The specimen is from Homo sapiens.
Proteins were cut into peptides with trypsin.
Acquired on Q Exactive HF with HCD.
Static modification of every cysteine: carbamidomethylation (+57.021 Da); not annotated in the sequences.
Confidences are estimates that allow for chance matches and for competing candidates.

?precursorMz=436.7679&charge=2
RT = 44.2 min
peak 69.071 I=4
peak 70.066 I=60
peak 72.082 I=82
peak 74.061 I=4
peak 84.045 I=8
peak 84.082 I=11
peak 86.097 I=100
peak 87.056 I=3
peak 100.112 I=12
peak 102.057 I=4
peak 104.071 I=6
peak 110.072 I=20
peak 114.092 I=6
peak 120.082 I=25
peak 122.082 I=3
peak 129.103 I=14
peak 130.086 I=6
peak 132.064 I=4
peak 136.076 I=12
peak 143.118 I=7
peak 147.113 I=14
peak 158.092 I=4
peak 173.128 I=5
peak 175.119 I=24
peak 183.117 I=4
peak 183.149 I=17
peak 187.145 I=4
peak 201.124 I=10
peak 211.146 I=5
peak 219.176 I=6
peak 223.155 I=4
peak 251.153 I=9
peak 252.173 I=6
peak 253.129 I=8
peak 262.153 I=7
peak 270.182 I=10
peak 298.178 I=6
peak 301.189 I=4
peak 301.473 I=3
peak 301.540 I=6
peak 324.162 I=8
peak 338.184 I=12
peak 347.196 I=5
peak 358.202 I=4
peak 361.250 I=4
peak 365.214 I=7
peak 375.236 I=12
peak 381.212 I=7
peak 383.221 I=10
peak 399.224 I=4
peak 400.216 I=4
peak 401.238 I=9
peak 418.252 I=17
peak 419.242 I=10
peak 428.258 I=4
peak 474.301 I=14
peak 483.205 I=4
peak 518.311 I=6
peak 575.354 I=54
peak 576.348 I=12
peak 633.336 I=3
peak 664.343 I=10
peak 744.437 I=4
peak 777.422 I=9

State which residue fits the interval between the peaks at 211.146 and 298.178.
The gap comes to 87.032. The residue that fits is serine (S), residue mass 87.032.

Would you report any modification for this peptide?
No, nothing to report.

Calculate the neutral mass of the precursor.
M = (m/z − 1.00728) × 2 = 871.521 Da.

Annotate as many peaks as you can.
175.119 (y1), 262.153 (y2), 375.236 (y3), 474.301 (y4), 575.354 (y5), 211.146 (b2), 298.178 (b3), 399.224 (b4), 158.092 (y1-NH3), 381.212 (b4-H2O), 183.149 (a2), 270.182 (a3), 428.258 (precursor-NH3++), 173.128 (int TV-CO), 201.124 (int TV), 401.238 (int STVL), 70.066 (P immonium), 72.082 (V immonium), 74.061 (T immonium), 86.097 (L/I immonium)

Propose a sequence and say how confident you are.
IPSTVLSR (prob. 0.99)

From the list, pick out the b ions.
b2, b3 and b4.

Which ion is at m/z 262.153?
The peak at m/z 262.153 is assigned to y2, which represents the last 2 residues (SR), charge 1+.

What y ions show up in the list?
y1, y2, y3, y4 and y5.

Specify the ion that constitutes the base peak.
It is L/I immonium at m/z 86.097: the immonium ion of leucine or isoleucine.